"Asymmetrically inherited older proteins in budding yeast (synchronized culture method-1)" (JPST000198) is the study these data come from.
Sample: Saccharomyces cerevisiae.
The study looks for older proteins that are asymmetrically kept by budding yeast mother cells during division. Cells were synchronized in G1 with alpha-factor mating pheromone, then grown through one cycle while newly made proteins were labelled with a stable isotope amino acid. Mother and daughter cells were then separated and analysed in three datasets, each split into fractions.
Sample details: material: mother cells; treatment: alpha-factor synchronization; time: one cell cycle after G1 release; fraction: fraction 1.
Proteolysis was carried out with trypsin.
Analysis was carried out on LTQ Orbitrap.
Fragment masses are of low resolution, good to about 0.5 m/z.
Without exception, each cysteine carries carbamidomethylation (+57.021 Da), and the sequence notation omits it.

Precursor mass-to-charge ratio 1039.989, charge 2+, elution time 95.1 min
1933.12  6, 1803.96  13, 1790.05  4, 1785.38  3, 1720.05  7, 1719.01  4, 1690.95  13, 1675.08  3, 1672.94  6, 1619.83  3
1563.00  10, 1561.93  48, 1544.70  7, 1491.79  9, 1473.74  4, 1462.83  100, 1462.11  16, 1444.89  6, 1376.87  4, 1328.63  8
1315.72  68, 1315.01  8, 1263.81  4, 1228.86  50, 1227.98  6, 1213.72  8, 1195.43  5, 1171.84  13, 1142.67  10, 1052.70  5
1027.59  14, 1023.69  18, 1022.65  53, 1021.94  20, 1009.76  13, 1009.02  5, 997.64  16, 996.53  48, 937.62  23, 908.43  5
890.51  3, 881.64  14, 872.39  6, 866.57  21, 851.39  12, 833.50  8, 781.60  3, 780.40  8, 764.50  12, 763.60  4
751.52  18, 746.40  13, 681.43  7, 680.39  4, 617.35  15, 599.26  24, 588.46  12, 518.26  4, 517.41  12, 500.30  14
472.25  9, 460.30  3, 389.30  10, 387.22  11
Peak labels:
ion	m/z
y14	1462.83
y13	1315.72
y12	1228.86
y15	1561.93
b5-H2O	599.26
b5	617.35
b4-H2O	500.30
y11	1171.84
b6-H2O	746.40
b6	764.50
b7	851.39
b3-H2O	387.22
y15 iso1	1563.00
y9^2+	472.25
b7-H2O	833.50
y18-NH3	1933.12
y14-H2O	1444.89
y8	872.39
b8	908.43
y17	1790.05
b8-H2O	890.51
y16	1675.08
Proposed peptide: ECDIVFSGLDADYAGAIEK[Label:13C(6)] (confidence 99%)
Modifications: a heavy SILAC label on K19
Molecular formula: C84[13C]6H137N21O33S
Intensity explained: 48%
From protein: Aspartate-semialdehyde dehydrogenase (HOM2, P13663)
Taxon: Saccharomyces cerevisiae
Residues whose order the peaks leave open: E1-C2, L9-D10, D12-K19